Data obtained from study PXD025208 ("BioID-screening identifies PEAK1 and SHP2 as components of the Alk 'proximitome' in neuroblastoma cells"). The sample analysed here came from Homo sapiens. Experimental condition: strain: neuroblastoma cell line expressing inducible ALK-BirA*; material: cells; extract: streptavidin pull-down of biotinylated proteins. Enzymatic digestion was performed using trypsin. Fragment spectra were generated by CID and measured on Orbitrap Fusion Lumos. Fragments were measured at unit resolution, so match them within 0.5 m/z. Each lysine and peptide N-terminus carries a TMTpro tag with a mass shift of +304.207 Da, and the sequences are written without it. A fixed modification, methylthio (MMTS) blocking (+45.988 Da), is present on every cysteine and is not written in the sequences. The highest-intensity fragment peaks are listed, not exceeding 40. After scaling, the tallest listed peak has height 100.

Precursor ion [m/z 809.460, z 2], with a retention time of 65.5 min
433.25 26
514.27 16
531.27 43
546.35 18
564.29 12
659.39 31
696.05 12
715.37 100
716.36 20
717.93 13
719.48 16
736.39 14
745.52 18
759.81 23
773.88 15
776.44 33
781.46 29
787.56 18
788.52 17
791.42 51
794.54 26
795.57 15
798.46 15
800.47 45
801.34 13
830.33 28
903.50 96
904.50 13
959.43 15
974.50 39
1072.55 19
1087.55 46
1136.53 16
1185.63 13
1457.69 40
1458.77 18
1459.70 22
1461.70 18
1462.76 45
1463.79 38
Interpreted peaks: y(5) (531.27) | y(7) +AI (715.37) | y(8) +D (830.33) | y(9) +E (959.43) | y(10) +L (1072.55) | y(11) +I (1185.63) | b(2) +GA (433.25) | b(3) +I (546.35) | b(4) +L (659.39) | b(6) +ED (903.50) | b(7) +A (974.50) | b(8) +I (1087.55) | y(5)-17 (514.27) | precursor-18^2+ (800.47) | y(7) isotope (716.36) | b(6) isotope (904.50)
Match: GAILEDAIPSTAR (prob. 99%)
Modifications: only the fixed ones | Chemical formula: C64[13C]7H121N17[15N]2O23 | Calculated mass: 1616.9058 Da | Protein match: Signal-induced proliferation-associated 1-like protein 2 (SIPA1L2, Q9P2F8) | Position in protein: 545-557 | Precursor neutral mass: 1616.905 Da